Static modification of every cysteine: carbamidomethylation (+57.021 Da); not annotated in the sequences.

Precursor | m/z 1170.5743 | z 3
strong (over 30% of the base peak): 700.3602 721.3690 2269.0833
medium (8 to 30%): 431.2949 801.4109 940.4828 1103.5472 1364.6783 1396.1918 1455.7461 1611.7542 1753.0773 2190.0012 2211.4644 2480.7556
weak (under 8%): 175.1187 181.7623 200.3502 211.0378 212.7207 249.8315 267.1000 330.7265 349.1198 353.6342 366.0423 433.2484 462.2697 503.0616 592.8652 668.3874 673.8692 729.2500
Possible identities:
1. GAMPPAPVPPGTPAPPGPATM[+15.9949]M[+15.9949]PDGTLGLTPPTTER (tentative, 60%)
Precursor neutral mass: 3508.701 Da
Assignments: 175.1187 -> y1, 462.2697 -> internal PPAPV, 700.3602 -> y6, 721.3690 -> b8, 801.4109 -> y7, 2269.0833 -> y22

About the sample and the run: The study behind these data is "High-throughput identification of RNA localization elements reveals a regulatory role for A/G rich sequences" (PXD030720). The origin of the sample is Mus musculus. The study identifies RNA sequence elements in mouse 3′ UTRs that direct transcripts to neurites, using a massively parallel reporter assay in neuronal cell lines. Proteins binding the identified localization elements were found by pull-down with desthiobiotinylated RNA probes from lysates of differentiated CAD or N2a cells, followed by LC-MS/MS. Experimental condition: material: RNA pull-down eluate from differentiated neuronal cell lysate; extract: desthiobiotinylated RNA affinity purification. Cleavage enzyme: trypsin. The measurements were made on Q Exactive HF. Fragment m/z values are singly charged equivalents where a charge could be assigned, and as recorded otherwise.